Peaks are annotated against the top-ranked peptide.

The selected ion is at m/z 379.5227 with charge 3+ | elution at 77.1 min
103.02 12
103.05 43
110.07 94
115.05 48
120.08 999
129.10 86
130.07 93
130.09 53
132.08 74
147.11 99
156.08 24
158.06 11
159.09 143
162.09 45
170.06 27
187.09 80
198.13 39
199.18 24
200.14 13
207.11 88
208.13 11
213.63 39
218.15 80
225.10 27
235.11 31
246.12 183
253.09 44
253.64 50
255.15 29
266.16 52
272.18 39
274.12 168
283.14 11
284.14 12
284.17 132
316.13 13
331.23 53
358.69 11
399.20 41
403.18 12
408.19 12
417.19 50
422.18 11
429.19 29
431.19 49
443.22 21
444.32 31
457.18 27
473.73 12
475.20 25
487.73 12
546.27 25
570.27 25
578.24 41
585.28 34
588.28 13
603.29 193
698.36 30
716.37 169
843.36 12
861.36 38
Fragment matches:
y(1) 147.11
y(2) 284.17
y(3) 399.20
y(4) 546.27
y(5) 603.29
y(6) 716.37
y(6)²⁺ 358.69
b(2) 235.11
y(1)-H2O 129.10
y(1)-NH3 130.09
y(2)-H2O 266.16
y(5)-H2O 585.28
y(6)-H2O 698.36
y(7)-NH3²⁺ 443.22
b(3)-H2O 403.18
a(2) 207.11
int SW-CO 246.12
int SW 274.12
int GFDH 457.18
immonium H 110.07
immonium F 120.08
immonium W 159.09
Call: FSWLGFDHK
Reliability: 99%
Chemical formula: C56H73N13O13
Monoisotopic mass: 1135.5451 Da
Intensity explained: 67%
Cleavages seen: 7 of 8
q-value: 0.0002
Protein's organism: Mus musculus
Precursor neutral mass: 1135.546 Da
Probable co-eluting peptide: DHSHTPWIVIIAK (4+), giving y(2) 218.15, b(2) 253.09, y(3) 331.23, y(4) 444.32, b(5) 578.24, b(7) 861.36

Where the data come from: The sample comes from Mus musculus. Label-free total protein approach proteomics comparing young (1 month) and aged (22 month) mouse brains. Hippocampus, frontal cortex and cerebellum from five animals per age group were analysed to assess age-related changes in energy metabolism and neurotransmission proteins. The sample: strain: C57BL/10J; extract: SDS lysate, MED FASP LysC and trypsin digest. Enzyme: trypsin. Fragmentation: HCD; instrument: Q Exactive HF.